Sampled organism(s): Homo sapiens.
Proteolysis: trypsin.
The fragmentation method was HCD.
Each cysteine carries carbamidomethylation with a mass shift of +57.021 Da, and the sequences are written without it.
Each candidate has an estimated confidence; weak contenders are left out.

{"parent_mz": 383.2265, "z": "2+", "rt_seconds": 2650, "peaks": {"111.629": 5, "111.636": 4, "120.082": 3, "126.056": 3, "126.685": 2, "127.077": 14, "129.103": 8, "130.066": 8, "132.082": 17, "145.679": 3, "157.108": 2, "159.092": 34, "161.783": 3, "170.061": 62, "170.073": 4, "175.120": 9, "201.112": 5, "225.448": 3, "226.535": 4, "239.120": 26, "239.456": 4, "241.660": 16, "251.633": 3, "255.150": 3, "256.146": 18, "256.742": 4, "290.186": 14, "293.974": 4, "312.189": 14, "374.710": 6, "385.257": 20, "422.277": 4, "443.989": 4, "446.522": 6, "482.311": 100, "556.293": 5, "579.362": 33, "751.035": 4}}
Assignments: 175.12 y1, 385.26 y3, 482.31 y4, 241.66 y4++, 579.36 y5, 290.19 y5++, 157.11 y1-H2O, 256.15 a2, 374.71 precursor-NH3++, 159.09 W immonium
ID: WPPPLR
Estimated probability: 90%
Could also be: none found
Mods: none
Molecular formula: C38H56N10O7
Matched intensity: 53%
Source protein: Intraflagellar transport protein 122 homolog (IFT122, Q9HBG6)
Location: 1186-1191
Protein's organism: Homo sapiens
Neutral mass: 764.438 Da
Order not shown by the fragments: P4-L5